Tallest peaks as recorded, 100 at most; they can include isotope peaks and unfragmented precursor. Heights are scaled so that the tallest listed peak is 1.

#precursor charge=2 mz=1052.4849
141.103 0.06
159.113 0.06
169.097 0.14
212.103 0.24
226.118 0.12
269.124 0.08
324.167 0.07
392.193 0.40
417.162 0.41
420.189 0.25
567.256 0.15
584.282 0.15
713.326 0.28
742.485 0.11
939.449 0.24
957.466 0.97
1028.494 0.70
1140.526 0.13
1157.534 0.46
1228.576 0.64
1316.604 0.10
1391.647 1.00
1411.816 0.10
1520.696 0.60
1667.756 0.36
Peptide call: PAGPNFEYAEAPSRLSPDDA, 95%
Elemental formula: C92H134N24O33 | Share of listed intensity explained: 89% | Bonds covered: 10 of 19 | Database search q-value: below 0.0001 | Protein: Lipoprotein lipase (Lpl, P11152) | Location: 184-203 | Precursor neutral mass: 2102.955 Da | Order taken from the database: P1-A2, P4-N5, P12-S16, P17-A20
Labelled peaks:
141.103 → a(2)
169.097 → b(2)
212.103 → internal-PN
226.118 → b(3)
269.124 → internal-GPN
417.162 → y(4)
420.189 → b(5)-17
567.256 → b(6)-17
584.282 → b(6)
713.326 → b(7)
939.449 → y(9)-18
957.466 → y(9)
1028.494 → y(10)
1140.526 → y(11)-17
1157.534 → y(11)
1228.576 → y(12)
1391.647 → y(13)
1520.696 → y(14)
1667.756 → y(15)

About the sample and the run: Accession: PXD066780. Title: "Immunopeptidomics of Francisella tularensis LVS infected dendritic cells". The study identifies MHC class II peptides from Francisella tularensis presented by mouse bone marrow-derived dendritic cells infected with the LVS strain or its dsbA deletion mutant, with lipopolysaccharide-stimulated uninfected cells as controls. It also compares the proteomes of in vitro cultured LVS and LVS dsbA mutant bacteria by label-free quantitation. Measurement was carried out with no protease digestion. Spectrometer: Q Exactive.